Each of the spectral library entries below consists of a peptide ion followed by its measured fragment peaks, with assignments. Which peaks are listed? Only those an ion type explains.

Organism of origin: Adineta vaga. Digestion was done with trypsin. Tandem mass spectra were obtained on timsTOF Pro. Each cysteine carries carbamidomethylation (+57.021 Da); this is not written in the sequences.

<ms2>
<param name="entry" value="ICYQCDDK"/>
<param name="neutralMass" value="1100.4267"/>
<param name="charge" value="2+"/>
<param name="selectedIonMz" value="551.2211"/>
<mz>377.168 452.162 537.199 665.253 810.313 828.320 971.322 988.353</mz>
<intensity>6 6 44 26 6 100 11 89</intensity>
<annotation>"y3" "int(CYQ)" "y4" "y5" "y6-H2O" "y6" "y7-NH3" "y7"</annotation>
</ms2>
Probability correct: 0.99

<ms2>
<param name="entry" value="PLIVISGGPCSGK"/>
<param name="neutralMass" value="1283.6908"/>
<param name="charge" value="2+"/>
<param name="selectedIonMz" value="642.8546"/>
<mz>211.148 324.231 423.296 529.272 536.384 548.252 605.271 662.291 749.324 862.410 961.479 1074.564 1187.653</mz>
<intensity>9 46 40 16 17 7 24 41 100 92 91 27 7</intensity>
<annotation>"b2" "b3" "b4" "y11-NH3^2" "b5" "y5" "y6" "y7" "y8" "y9" "y10" "y11" "y12"</annotation>
</ms2>
Probability correct: 0.99

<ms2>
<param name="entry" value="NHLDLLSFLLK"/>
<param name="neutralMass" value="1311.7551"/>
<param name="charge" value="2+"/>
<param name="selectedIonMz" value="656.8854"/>
<mz>235.081 252.109 365.192 373.283 480.220 520.350 593.303 599.866 607.383 648.373 689.367 706.388 720.469 775.412 793.422 833.554 922.477 940.488 948.577 1053.570 1061.659 1198.723 1312.763</mz>
<intensity>7 21 10 10 7 9 9 18 13 35 10 15 15 7 23 10 19 15 31 8 40 36 100</intensity>
<annotation>"b2-NH3" "b2" "b3" "y3" "b4" "y4" "b5" "y10^2" "y5" "p-NH3^2" "b6-NH3" "b6" "y6" "b7-H2O" "b7" "y7" "b8-H2O" "b8" "y8" "b9" "y9" "y10" "p"</annotation>
</ms2>
Probability correct: 0.99